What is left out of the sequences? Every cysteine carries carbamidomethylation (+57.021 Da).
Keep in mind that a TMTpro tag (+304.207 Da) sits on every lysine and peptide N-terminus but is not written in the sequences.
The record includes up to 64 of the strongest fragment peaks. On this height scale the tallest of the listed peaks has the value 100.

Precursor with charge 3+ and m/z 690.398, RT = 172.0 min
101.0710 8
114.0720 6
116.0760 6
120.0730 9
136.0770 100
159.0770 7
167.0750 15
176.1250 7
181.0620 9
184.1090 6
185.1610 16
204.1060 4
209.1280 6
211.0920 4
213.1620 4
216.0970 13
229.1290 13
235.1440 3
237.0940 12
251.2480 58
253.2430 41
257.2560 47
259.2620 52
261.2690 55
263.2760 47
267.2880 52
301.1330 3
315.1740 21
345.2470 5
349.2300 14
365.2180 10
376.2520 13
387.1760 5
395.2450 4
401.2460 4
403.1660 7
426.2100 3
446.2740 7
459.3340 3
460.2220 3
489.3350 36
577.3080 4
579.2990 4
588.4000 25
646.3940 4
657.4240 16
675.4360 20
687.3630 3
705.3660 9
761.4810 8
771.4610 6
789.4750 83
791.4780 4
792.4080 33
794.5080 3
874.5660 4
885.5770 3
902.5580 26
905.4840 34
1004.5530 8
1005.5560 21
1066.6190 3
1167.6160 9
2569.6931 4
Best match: ALVSNLYVISQMLSAR
Chance of being right: 99%
Mods: only the fixed ones | Formula: C86[13C]7H158N22[15N]2O26S | Calculated monoisotopic mass: 2068.1675 Da | Order taken from the database: L13-R16
Assigned peaks: y4 446.2740, y5 577.3080, y6 705.3660, y7 792.4080, y8 905.4840, y9 1004.5530, y10 1167.6160, b1 376.2520, b2 489.3350, b3 588.4000, b4 675.4360, b5 789.4750, b6 902.5580, y2-NH3 229.1290, y3-H2O 315.1740, y6-H2O 687.3630, b4-H2O 657.4240, b5-H2O 771.4610, a5 761.4810, a6 874.5660, SA internal 159.0770, SQ internal 216.0970, ISQM internal 460.2220, immonium Q 101.0710, immonium Y 136.0770

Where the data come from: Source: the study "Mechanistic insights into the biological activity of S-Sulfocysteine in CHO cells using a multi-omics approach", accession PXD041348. The sample is from Cricetulus griseus. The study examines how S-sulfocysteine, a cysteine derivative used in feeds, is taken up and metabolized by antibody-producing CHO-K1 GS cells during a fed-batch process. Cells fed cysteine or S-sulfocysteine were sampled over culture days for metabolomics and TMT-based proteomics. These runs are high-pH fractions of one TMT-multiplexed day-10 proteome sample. Experimental condition: run type: fraction series; strain: CHO-K1 GS; material: cells; extract: tryptic peptides, high pH reversed-phase fraction; fraction: fraction 4. The digestion used trypsin. The mass spectrometer was timsTOF Pro.